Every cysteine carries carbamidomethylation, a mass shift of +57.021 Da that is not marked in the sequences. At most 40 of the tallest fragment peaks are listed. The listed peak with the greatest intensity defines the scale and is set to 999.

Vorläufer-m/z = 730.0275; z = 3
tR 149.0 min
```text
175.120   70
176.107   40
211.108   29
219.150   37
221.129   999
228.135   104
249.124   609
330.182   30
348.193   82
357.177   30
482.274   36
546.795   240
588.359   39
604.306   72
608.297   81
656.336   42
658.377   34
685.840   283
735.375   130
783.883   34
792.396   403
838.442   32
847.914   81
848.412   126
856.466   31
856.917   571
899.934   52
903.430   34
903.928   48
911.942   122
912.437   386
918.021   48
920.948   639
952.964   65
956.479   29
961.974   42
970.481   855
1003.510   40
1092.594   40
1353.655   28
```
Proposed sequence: TFVQENVYDEFVERSVAR
Posterior probability: 99%
Other candidates: none
Elemental formula: C97H146N26O32
From protein: Aldehyde dehydrogenase, mitochondrial (Aldh2, P47738)
Residues: 327-344
Protein's organism: Mus musculus
Residues the ladder does not order: T1-F2, F11-E13, R14-A17
Interpreted peaks: 175.120: y1, 588.359: y5, 482.274: y8^2+, 546.795: y9^2+, 604.306: y10^2+, 685.840: y11^2+, 735.375: y12^2+, 792.396: y13^2+, 856.917: y14^2+, 920.948: y15^2+, 970.481: y16^2+, 249.124: b2, 348.193: b3, 1353.655: y11-17, 783.883: y13-17^2+, 847.914: y14-18^2+, 848.412: y14-17^2+, 911.942: y15-18^2+, 912.437: y15-17^2+, 961.974: y16-17^2+, 330.182: b3-18, 221.129: a2, 228.135: VQ internal, 357.177: VQE internal

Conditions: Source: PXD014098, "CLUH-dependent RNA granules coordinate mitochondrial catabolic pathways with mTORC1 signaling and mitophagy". Organism(s): Mus musculus. Recorded for this sample: material: primary hepatocytes; genotype: liver-specific Cluh knockout. Protein cleavage by trypsin. Instrument and fragmentation method: Q Exactive, HCD.